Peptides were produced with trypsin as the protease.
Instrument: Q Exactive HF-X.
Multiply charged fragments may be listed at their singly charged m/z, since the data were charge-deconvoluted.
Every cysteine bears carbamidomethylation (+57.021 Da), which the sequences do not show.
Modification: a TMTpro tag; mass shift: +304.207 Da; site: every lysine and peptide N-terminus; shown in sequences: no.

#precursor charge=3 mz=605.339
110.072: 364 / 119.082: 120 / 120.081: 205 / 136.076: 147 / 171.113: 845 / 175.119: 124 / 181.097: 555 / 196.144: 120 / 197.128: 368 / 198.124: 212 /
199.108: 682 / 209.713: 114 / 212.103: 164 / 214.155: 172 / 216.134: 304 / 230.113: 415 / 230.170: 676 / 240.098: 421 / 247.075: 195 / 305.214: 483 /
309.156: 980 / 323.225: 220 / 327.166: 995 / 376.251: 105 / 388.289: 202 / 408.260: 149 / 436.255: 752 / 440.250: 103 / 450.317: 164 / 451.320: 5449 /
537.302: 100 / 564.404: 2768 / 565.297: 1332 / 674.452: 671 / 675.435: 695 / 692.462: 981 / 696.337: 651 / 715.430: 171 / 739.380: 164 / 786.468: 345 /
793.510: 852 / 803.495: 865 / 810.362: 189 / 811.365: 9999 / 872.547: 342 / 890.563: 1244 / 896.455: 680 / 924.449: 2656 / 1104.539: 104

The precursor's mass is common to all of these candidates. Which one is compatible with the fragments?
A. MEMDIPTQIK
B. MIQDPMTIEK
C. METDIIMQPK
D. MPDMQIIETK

Select A (MEMDIPTQIK).

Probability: 0.99
Ion assignments:
mz,ion
171.113,int PT-CO
181.097,int PT-H2O
199.108,int PT
212.103,int TQ-H2O
230.113,int TQ
247.075,int MD
305.214,tag ion
309.156,int PTQ-H2O
327.166,int PTQ
408.260,a1
436.255,b1
440.250,int IPTQ
451.320,y1
537.302,a2
564.404,y2
565.297,b2
674.452,y3-H2O
675.435,y3-NH3
692.462,y3
696.337,b3
793.510,y4
811.365,b4
872.547,y5-H2O
890.563,y5
896.455,a5
924.449,b5
1104.539,b7-H2O